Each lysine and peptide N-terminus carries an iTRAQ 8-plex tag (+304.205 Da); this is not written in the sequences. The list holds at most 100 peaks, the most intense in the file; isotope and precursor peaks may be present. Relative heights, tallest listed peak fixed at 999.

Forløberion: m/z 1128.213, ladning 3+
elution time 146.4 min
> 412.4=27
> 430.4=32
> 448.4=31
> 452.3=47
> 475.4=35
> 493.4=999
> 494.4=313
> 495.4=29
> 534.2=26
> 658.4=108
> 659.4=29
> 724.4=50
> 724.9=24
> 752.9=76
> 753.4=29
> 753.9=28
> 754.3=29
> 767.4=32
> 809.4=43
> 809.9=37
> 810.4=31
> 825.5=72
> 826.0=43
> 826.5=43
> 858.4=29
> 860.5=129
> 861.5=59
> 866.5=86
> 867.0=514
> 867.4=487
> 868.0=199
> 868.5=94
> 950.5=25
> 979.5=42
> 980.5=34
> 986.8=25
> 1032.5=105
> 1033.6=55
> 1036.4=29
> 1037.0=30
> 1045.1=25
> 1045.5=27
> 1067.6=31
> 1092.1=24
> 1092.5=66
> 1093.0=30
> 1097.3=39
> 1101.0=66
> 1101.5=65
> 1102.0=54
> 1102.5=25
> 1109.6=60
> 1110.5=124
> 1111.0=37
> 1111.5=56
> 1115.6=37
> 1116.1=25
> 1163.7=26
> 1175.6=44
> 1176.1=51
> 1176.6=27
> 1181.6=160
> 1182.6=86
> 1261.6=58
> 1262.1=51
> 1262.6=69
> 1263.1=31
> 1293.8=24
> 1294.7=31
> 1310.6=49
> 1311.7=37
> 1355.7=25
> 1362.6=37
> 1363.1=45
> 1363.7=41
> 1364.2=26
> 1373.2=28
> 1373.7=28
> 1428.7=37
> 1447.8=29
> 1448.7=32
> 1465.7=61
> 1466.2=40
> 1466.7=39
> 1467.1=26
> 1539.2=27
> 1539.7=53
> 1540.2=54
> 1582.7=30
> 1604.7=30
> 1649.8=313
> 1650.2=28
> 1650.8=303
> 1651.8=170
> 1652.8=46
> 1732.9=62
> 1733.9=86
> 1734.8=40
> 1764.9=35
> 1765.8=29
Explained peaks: 658.4 y5, 860.5 y7 +SD, 1032.5 y9 +GD, 1294.7 y11 +YV, 826.0 y15++, 1037.0 y19++, 1101.5 y20++ +E, 1373.2 y25++, 1466.2 y26++ +W, 452.3 b1 +F, 767.4 b3 +WE, 866.5 b4 +V, 979.5 b5 +I, 1181.6 b7 +SD, 1310.6 b8 +E, 1447.8 b9 +H, 1732.9 b12 +GID, 867.0 b12++, 1045.1 b16++, 1176.1 b18++ +YV, 1262.1 b20++ +GD, 1363.1 b22++ +SD, 1540.2 b25++ +LQL, 659.4 y5 iso1, 861.5 y7 iso1, 1033.6 y9 iso1, 1182.6 b7 iso1, 1311.7 b8 iso1
Best match: FWEVISDEHGIDPSGN(deam)YVGDSDLQLER [0.55]; or FWEVISDEHGIDPSGNYVGDSDLQLER via the M+1 peak [0.25]
Either deamidation, or the instrument picked a heavier isotope.

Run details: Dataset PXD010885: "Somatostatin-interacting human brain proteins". organism=Homo sapiens. Protease used: trypsin. MS2 spectra: CID, acquired on Orbitrap Fusion ETD. The fragment scans are low resolution (about ±0.5 m/z).